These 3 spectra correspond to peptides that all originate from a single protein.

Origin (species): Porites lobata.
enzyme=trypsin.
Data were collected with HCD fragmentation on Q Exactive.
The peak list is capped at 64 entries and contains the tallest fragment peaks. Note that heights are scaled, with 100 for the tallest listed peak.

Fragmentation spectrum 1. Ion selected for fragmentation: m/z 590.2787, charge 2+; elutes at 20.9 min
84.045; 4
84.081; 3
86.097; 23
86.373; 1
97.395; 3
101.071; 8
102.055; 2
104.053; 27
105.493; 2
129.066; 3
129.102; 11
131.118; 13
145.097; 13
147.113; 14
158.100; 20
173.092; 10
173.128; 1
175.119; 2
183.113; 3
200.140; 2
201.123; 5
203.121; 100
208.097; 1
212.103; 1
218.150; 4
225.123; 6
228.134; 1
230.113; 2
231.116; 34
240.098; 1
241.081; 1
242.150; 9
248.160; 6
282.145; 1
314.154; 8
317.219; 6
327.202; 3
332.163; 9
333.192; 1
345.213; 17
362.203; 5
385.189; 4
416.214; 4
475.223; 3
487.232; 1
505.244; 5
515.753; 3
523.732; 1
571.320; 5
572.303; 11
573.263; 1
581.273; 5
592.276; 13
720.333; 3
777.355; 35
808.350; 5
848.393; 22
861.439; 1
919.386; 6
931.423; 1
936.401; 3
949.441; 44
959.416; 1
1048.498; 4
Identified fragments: y1 +K at 147.113 | y2 +T at 248.160 | y3 +P at 345.213 | y4 +C(cam) at 505.244 | y5 +S at 592.276 | y6 +Q at 720.333 | y7 +G at 777.355 | y8 +A at 848.393 | y9 +T at 949.441 | y9²⁺ at 475.223 | b2 +MV at 231.116 | b3 +T at 332.163 | y1-H2O at 129.102 | y3-H2O at 327.202 | y4-H2O at 487.232 | y9-H2O at 931.423 | y10-H2O²⁺ at 515.753 | b3-H2O at 314.154 | b4-H2O at 385.189 | a2 at 203.121 | precursor-H2O²⁺ at 581.273 | internal AG at 129.066 | internal TA-CO at 145.097 | internal TA at 173.092 | internal VT-CO at 173.128 | internal VT-H2O at 183.113 | internal VT at 201.123 | internal TAG-H2O at 212.103 | internal TAG at 230.113 | imm(Q-NH3) at 84.045 | imm(K-NH3) at 84.081 | imm(Q) at 101.071 | imm(M) at 104.053
Rank 1: MVTAGQSC(cam)PTK 99%

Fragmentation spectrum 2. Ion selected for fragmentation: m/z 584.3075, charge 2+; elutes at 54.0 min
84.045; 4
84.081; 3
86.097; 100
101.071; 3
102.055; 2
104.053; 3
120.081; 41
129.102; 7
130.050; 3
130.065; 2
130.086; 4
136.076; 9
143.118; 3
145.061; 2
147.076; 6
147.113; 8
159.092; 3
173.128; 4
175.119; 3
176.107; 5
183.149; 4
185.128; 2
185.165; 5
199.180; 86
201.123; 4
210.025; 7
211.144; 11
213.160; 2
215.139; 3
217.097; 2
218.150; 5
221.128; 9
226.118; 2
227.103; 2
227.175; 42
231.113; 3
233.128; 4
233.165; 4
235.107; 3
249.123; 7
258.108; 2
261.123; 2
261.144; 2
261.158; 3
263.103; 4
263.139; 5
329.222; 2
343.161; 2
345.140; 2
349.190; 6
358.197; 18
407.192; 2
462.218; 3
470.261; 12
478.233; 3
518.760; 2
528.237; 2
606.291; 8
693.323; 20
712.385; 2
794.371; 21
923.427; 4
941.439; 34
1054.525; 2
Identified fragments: y1 +K at 147.113 | y2 +A at 218.150 | y3 +M at 349.190 | y4 +E at 478.233 | y6 +GA at 606.291 | y7 +S at 693.323 | y8 +T at 794.371 | y9 +F at 941.439 | y10 +L at 1054.525 | b2 +LL at 227.175 | y1-H2O at 129.102 | y1-NH3 at 130.086 | y2-NH3 at 201.123 | y9-H2O at 923.427 | y9-H2O²⁺ at 462.218 | y10-H2O²⁺ at 518.760 | a2 at 199.180 | internal SG at 145.061 | internal FT-CO at 221.128 | internal FT-H2O at 231.113 | internal LF-CO at 233.165 | internal FT at 249.123 | internal GAE at 258.108 | internal LF at 261.158 | internal SGAE at 345.140 | imm(E-H2O) at 84.045 | imm(K-NH3) at 84.081 | imm(L/I) at 86.097 | imm(E) at 102.055 | imm(M) at 104.053 | imm(F) at 120.081
Rank 1: LLFTSGAEMAK 99%

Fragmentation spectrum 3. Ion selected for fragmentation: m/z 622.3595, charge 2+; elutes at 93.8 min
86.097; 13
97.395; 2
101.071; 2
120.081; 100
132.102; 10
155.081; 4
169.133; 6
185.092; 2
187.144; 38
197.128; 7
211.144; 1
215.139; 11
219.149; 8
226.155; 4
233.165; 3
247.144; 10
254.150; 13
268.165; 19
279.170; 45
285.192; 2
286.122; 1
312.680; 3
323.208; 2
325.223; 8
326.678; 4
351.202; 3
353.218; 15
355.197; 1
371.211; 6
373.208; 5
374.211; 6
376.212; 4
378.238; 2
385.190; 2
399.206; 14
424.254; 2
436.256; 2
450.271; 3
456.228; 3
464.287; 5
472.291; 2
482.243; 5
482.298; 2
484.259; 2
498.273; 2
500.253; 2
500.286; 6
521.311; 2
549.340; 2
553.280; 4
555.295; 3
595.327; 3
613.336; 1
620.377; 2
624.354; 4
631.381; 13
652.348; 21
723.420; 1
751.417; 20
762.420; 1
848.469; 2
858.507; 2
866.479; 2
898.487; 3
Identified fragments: y1 +L at 132.102 | y2 +F at 279.170 | y3 +V at 378.238 | y6 +PGV at 631.381 | y7 +M at 762.420 | b2 +TI at 215.139 | b5 +PVA at 482.298 | b6 +M at 613.336 | b9 +PGV at 866.479 | b2-H2O at 197.128 | b5-H2O at 464.287 | b6-H2O at 595.327 | b9-H2O at 848.469 | a2 at 187.144 | internal PG at 155.081 | internal IP at 211.144 | internal VF-CO at 219.149 | internal VF at 247.144 | internal PGV at 254.150 | internal PVA at 268.165 | internal MPG at 286.122 | internal PGVV at 353.218 | internal MPGV at 385.190 | internal PVAM at 399.206 | internal PGVVF at 500.286 | internal PVAMPG at 553.280 | imm(L/I) at 86.097 | imm(F) at 120.081
Rank 1: TIPVAMPGVVFL 99%

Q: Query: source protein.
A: Fructose-bisphosphate aldolase (PLOB_00017641, A0ABN8NH48).

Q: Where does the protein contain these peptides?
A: LLFTSGAEMAK (59-69), MVTAGQSCPTK (230-240), TIPVAMPGVVFL (257-268).

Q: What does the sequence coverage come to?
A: A total of 34 of 359 residues (9%).